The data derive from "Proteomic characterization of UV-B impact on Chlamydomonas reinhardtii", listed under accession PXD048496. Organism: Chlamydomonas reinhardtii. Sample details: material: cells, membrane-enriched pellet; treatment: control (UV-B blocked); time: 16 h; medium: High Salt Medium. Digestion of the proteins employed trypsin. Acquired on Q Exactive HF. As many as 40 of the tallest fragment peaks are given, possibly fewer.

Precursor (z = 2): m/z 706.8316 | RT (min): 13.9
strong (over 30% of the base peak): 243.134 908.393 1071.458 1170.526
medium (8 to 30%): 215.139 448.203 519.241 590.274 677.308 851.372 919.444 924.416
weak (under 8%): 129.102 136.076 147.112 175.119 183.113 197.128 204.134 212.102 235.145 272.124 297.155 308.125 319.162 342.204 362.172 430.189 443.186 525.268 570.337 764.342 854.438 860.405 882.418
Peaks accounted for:
- 147.112: y1 +K
- 204.134: y2 +G
- 319.162: y3 +D
- 448.203: y4 +E
- 519.241: y5 +A
- 590.274: y6 +A
- 677.308: y7 +S
- 764.342: y8 +S
- 851.372: y9 +S
- 908.393: y10 +G
- 1071.458: y11 +Y
- 1170.526: y12 +V
- 243.134: b2 +LE
- 342.204: b3 +V
- 129.102: y1-H2O
- 430.189: y4-H2O
- 215.139: a2
- 272.124: int. AAE
- 308.125: int. YGS
- 136.076: immonium Y
Proposed peptide: LEVYGSSSAAEDGK [99%]
PTMs: none
Molecular formula: C59H93N15O25
Calculated mass: 1411.6467 Da
Precursor error: +1.4 ppm
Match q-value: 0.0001
From protein: Uncharacterized protein (CHLRE_10g452450v5, A0A2K3DB95)
Residues the ladder does not order: L1-E2